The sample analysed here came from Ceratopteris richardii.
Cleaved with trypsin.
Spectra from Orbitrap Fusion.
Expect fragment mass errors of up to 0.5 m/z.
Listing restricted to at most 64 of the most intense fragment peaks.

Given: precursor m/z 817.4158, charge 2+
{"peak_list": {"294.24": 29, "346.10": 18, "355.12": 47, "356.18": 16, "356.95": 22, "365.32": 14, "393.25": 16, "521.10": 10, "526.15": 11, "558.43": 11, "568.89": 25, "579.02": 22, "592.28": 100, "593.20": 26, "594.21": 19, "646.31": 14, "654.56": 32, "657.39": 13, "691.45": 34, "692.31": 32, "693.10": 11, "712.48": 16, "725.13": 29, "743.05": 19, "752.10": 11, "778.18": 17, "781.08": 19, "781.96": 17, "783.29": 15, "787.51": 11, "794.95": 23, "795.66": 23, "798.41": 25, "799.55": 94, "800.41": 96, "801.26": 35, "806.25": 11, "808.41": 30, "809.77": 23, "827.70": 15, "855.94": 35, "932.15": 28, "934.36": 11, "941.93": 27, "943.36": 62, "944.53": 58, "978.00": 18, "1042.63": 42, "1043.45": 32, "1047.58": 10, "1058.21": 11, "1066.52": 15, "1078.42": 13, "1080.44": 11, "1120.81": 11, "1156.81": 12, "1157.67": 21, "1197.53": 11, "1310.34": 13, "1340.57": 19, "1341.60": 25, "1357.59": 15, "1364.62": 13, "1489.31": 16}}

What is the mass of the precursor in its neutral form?
Taking the proton mass 1.00728 off the m/z and then multiplying by 2 gives 1632.817 Da.

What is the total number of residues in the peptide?
Residue count: 15.

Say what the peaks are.
294.24 -> y2; 393.25 -> y3; 657.39 -> y5; 943.36 -> y8; 1042.63 -> y9; 365.32 -> b4; 592.28 -> b6; 691.45 -> b7; 1078.42 -> b11; 1340.57 -> b13; 808.41 -> precursor-H2O++; 593.20 -> b6 13C; 1043.45 -> y9 13C

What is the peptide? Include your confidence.
[Gln->pyro-Glu]-QGPVNLVDGNTYVFK
Probability correct: 0.99

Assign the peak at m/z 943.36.
Identity of m/z 943.36: y8 - the last 8 residues (DGNTYVFK), charge 1+.